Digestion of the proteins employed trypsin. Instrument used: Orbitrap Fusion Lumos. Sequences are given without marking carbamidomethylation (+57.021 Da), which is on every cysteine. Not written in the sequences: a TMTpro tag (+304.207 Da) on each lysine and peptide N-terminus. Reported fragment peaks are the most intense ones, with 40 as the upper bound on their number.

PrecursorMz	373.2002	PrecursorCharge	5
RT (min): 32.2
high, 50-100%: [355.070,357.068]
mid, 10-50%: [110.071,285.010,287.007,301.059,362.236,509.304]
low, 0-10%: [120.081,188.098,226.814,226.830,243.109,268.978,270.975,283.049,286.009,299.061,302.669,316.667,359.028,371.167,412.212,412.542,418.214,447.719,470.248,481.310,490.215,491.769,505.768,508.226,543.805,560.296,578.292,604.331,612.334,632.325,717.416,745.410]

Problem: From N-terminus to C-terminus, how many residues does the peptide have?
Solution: A total of 15 residues.

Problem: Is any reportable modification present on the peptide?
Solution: Negative.

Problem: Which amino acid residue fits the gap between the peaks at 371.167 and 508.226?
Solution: Taking the difference yields 137.059, in agreement with histidine (H), residue mass 137.059.

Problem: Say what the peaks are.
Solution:
imm H 110.071
imm F 120.081
y2 243.109
b1 362.236
y4 371.167
y12+++ 418.214
y9-H2O++ 447.719
a2 481.310
y5-H2O 490.215
y5 508.226
b2 509.304
b8-H2O++ 543.805
y11++ 578.292
b9-H2O++ 612.334
int PSRPGH 632.325

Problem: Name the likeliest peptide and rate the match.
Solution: GFTPSRPGHLHGAHS [confident]